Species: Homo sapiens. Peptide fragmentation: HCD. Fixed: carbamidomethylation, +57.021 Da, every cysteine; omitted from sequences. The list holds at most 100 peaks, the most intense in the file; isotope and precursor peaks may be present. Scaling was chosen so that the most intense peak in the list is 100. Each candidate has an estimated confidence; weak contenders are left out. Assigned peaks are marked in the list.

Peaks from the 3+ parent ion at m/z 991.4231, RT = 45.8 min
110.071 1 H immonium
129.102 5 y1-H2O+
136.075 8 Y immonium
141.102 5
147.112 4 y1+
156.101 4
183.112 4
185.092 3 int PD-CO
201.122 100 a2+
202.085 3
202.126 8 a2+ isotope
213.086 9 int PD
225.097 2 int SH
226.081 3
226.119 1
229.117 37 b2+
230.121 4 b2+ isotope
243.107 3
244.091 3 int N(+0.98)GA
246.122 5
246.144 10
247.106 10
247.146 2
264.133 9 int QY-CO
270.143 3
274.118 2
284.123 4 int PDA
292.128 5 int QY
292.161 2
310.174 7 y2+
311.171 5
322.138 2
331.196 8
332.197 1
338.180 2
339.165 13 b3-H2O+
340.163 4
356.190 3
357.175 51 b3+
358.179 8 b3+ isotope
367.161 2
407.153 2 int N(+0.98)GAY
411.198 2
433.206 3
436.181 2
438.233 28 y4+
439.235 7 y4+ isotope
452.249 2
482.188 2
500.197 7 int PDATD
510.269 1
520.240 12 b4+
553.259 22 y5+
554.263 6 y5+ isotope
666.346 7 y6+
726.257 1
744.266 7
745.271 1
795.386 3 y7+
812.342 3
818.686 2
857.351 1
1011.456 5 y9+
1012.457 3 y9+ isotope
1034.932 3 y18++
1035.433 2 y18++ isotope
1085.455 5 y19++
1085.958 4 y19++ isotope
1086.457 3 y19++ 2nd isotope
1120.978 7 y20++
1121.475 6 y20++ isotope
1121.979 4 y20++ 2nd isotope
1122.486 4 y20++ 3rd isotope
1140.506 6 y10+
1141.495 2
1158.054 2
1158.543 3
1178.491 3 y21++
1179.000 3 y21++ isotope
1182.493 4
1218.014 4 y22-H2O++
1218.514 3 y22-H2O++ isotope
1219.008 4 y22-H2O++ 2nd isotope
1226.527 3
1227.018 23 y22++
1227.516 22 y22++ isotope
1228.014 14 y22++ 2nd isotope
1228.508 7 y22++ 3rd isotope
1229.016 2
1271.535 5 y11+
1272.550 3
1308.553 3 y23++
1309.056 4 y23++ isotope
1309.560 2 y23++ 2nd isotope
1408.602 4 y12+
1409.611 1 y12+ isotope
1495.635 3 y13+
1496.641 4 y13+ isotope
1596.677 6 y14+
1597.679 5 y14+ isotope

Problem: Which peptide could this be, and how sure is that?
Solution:
1. DIQYPDATDEDITSHMESEELN(+0.98)GAYK (very strong)

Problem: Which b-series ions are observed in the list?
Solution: b2, b3 and b4.

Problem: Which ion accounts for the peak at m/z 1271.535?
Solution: m/z 1271.535 corresponds to y11+, i.e. the last 11 residues (MESEELNGAYK), charge 1+.

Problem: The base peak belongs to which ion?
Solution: The peak at m/z 201.122 is the ion a2+, which here means the first 2 residues (DI), charge 1+, minus CO.

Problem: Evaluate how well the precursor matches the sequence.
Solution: Referenced to the computed m/z of 991.4257, the error is -2.6 ppm.